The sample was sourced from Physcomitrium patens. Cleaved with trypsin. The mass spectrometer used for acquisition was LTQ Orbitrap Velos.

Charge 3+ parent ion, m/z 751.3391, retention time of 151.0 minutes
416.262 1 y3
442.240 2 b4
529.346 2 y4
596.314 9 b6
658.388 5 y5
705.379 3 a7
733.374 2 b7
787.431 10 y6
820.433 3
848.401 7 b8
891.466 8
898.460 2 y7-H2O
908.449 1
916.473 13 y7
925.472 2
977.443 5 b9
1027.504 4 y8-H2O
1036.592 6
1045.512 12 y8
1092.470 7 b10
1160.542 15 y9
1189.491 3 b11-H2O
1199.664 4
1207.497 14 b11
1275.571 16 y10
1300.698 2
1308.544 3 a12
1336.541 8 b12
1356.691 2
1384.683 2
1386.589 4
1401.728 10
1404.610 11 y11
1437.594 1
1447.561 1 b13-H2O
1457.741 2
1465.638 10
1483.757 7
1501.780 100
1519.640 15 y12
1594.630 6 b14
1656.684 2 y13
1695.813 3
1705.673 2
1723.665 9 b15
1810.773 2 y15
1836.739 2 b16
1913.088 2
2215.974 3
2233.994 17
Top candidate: (+42.01)-ATRAPGHDEDDEEEELLQR [near certain]
Elemental formula: C91H142N28O39 | Monoisotopic mass: 2250.9989 Da | Precursor mass error: -1.5 ppm | Bond coverage: 12 of 18 | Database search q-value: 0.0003 | Species: Physcomitrium patens | Neutral mass: 2250.995 Da